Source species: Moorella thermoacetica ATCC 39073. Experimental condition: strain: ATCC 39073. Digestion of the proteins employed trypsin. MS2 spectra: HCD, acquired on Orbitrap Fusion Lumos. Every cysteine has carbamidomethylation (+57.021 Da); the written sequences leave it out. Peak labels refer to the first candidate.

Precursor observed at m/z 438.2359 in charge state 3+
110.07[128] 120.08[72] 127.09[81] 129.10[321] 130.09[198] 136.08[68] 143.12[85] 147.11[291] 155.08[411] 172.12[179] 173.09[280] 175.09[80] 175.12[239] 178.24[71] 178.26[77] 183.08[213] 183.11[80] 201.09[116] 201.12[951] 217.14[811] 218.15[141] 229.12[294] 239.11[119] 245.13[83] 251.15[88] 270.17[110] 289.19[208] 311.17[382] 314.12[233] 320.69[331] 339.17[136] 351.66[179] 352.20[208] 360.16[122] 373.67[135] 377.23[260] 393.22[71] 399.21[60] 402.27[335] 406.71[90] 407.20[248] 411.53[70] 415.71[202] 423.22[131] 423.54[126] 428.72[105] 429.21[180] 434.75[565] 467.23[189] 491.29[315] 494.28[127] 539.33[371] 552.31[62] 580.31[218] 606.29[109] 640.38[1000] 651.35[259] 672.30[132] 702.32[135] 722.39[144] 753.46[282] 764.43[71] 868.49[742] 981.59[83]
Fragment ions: 110.07 Imm-H | 129.10 y(1)-H2O | 130.09 y(1)-NH3 | 147.11 y(1) | 173.09 a(2) | 183.08 b(2)-H2O | 201.12 y(2)-NH3 | 217.14 int(MI-CO) | 218.15 y(2) | 229.12 int(ID) | 239.11 int(TH) | 245.13 int(MI) | 251.15 int(HL) | 270.17 y(5)++ | 289.19 y(3) | 314.12 b(3)-H2O | 320.69 y(6)++ | 352.20 int(ITH) | 360.16 int(MID) | 377.23 y(7)++ | 393.22 int(HLAA) | 402.27 y(4) | 434.75 y(8)++ | 467.23 int(DITH) | 491.29 y(9)++ | 539.33 y(5) | 640.38 y(6) | 753.46 y(7) | 868.49 y(8)
ID: EAMIDITHLAAK 99%
PTMs: none
Formula: C57H97N15O18S
Error: +0.2 ppm
Explained intensity: 65%
Cleavages seen: 9 of 11
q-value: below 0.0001